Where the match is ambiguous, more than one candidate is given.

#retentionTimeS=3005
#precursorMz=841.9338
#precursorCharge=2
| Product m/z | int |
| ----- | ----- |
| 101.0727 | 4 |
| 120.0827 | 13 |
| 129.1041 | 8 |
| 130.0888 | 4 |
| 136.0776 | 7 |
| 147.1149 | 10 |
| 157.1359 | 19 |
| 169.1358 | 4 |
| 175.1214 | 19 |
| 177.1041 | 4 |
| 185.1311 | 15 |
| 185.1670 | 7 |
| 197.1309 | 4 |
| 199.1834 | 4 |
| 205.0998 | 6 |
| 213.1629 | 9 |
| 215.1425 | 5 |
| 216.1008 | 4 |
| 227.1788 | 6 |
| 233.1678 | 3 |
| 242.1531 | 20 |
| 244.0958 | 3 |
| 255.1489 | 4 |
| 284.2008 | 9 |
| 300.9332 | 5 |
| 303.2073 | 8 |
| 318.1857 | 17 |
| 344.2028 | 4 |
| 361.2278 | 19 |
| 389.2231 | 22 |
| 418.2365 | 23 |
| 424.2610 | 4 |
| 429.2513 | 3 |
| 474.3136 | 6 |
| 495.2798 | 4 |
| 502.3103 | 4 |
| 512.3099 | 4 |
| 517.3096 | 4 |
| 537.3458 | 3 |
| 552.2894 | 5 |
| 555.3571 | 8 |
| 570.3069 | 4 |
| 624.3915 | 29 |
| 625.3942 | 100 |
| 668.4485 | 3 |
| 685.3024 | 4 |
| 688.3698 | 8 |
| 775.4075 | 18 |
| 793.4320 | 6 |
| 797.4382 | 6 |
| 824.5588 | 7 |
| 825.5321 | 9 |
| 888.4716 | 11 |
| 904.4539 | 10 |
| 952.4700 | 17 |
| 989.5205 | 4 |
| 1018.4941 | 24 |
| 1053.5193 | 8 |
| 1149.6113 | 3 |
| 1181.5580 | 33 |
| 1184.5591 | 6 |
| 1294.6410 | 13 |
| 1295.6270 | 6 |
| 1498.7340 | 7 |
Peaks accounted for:
175.1214: y1 +R
685.3024: y5
952.4700: y8 +PAV
1053.5193: y9 +T
1184.5591: y10 +M
213.1629: b2 +LV
284.2008: b3 +A
888.4716: y8-CH4SO
989.5205: y9-CH4SO
185.1670: a2
101.0727: immonium Q
120.0827: immonium F
Best match: LVASQMTPAVFDTM[Oxidation]R, very likely
Mods: oxidation on M14
Calculated mass: 1681.8168 Da
Mass error: +21.5 ppm
Intensity explained: 16%
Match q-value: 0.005
Source protein: DNA topoisomerase 1 (topA, A0AAW9K402)
Protein positions: 379-393
Organism: Carnobacterium maltaromaticum
Order not fixed by the main ion series: L1-V2, S4-Q5, P8-V10, F11-M14

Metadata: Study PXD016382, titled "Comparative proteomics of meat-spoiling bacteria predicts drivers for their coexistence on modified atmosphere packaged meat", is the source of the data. Sample conditions: material: bacterial cells; medium: meat simulation medium; time: exponential growth phase. Protein digestion was performed with trypsin. The spectra come from Q Exactive HF-X, and fragmentation was by HCD.